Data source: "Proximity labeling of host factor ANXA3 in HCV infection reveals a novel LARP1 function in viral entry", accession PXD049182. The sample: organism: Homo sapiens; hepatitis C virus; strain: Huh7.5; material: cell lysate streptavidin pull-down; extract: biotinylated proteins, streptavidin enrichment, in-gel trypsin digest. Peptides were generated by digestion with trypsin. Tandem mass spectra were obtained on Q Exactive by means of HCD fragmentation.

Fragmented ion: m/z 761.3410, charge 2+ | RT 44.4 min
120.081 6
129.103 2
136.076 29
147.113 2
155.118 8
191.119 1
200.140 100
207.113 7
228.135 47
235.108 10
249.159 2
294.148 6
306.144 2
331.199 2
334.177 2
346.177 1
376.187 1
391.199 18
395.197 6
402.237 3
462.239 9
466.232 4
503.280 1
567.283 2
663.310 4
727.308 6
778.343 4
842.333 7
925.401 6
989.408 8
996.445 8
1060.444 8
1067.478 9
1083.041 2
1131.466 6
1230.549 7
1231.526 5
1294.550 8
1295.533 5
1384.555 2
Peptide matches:
- (cam)-GLYAAFDC(cam)TATM(ox)K (prob. 0.70)
- something else (prob. 0.30)
Measured neutral mass: 1520.667 Da
Labelled peaks: 120.081 -> immonium F; 129.103 -> y1-H2O; 136.076 -> immonium Y; 147.113 -> y1; 200.140 -> a2; 207.113 -> YA-CO internal; 228.135 -> b2; 235.108 -> YA internal; 294.148 -> y2; 306.144 -> YAA internal; 331.199 -> y3-CH4SO; 391.199 -> b3; 395.197 -> y3; 402.237 -> y4-CH4SO; 462.239 -> b4; 466.232 -> y4; 503.280 -> y5-CH4SO; 567.283 -> y5; 663.310 -> y6-CH4SO; 727.308 -> y6; 778.343 -> y7-CH4SO; 842.333 -> y7; 989.408 -> y8; 996.445 -> y9-CH4SO; 1060.444 -> y9; 1067.478 -> y10-CH4SO; 1230.549 -> y11-CH4SO; 1294.550 -> y11